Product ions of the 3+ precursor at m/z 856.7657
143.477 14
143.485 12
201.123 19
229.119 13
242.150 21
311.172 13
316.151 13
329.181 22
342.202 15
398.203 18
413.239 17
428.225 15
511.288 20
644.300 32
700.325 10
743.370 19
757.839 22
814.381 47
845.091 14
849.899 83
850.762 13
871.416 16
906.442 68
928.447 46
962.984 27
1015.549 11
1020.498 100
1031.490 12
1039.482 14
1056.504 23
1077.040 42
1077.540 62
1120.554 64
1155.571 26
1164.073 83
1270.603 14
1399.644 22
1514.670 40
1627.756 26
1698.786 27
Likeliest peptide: AGLSSIDLLALDEDVQGQVSESH[Carbamidomethyl]K (prob. 0.65) / AGLSSIDLLALDEDVQGQVSESHK[Carbamidomethyl] (prob. 0.05) / something unlisted (prob. 0.30)
Fragment ions (top candidate): 1020.498 y18++ | 849.899 y15++ | 1164.073 y21++ | 906.442 y16++ | 1120.554 y20++ | 1077.540 y19++ isotope | 814.381 y14++ | 928.447 y8+ | 1077.040 y19++ | 1514.670 y13+ | 644.300 y5+ | 1698.786 y15+ | 962.984 y17++ | 1627.756 y14+ | 1155.571 y10+ | 1056.504 y9+ | 1399.644 y12+ | 757.839 y13++ | 329.181 b4+ | 242.150 b3+ | 511.288 b6-H2O+ | 743.370 y6+ | 201.123 internal LS | 398.203 b5-H2O+ | 413.239 internal DLLA | 428.225 y3+ | 342.202 internal IDL | 1270.603 y11+ | 1039.482 y9-NH3+ | 316.151 internal SID | 850.762 parent-H2O+++ | 229.119 internal ID | 311.172 b4-H2O+ | 700.325 y12++

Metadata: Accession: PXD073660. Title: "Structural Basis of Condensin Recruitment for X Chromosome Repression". The sample was obtained from Caenorhabditis elegans. Conditions of this sample: treatment: BS3 cross-linking; dose: 0.5 mM BS3; extract: in-gel trypsin digest of cross-linked bands. Protease used: trypsin. The data come from Orbitrap Ascend.